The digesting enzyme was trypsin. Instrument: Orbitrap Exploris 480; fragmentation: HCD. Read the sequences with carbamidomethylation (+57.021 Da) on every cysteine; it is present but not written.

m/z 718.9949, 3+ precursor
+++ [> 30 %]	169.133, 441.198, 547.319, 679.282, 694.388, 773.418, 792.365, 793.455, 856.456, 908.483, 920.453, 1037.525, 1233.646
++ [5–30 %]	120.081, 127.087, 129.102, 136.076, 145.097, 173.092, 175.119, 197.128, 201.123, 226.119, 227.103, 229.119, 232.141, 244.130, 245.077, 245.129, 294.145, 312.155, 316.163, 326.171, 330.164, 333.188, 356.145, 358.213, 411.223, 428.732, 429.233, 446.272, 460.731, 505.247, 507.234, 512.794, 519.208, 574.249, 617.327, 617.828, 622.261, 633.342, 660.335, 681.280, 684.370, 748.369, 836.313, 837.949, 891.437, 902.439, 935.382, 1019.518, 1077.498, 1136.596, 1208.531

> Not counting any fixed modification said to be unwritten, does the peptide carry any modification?
No modifications to list.

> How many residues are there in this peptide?
19 residues.

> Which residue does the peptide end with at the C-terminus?
Arginine, symbol R.

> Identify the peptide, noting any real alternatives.
EVTVPEEYMGEVIGDMNSR
Reliability: almost certain, 99%

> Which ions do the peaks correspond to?
679.282 y6
792.365 y7
507.234 y4
1077.498 y10
201.123 a2
312.155 b3-18
175.119 y1
622.261 y5
229.119 b2
891.437 y8
136.076 immonium Y
411.223 b4-18
429.233 b4
1208.531 y11
330.164 b3